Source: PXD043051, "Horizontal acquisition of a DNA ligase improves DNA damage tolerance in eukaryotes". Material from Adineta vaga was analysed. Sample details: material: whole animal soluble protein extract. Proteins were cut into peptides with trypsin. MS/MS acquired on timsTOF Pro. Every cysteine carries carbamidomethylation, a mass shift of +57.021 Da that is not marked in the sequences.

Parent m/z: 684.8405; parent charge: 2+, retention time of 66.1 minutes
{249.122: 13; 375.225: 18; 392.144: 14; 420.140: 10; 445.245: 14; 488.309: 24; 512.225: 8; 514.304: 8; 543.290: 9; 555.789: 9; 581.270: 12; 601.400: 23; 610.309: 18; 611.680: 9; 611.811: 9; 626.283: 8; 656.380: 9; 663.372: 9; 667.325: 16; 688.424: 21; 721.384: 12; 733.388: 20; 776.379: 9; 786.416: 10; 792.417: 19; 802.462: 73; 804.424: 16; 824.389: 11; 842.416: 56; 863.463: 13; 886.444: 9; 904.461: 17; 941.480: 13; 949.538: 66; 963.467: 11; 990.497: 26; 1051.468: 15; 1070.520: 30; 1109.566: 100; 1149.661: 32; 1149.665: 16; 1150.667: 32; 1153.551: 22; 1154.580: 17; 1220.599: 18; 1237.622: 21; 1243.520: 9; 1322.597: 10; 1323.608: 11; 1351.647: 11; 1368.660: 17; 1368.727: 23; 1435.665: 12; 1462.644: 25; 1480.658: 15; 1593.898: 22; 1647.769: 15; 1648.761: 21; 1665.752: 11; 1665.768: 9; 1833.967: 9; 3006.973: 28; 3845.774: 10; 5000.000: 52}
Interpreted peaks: y3+ +DIK = 375.225, y4+ +L = 488.309, y5+ +L = 601.400, y6+ +S = 688.424, y7+ +N = 802.462, y8+ +F = 949.538, y9+ +C = 1109.566, y10+ +Q = 1237.622, b3+ +MQC = 420.140, y10-NH3+ = 1220.599, y10-H2O++ = 610.309, a3+ = 392.144, parent+ = 1368.660
Rank 1: MQCFNSLLDIK
ID confidence: near certain
Next best: none found
Formula: C59H97N15O18S2
Precursor error: +6.4 ppm
Intensity explained: 34%
Cleavages seen: 8 of 10
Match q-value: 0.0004
Observed mass: 1367.666 Da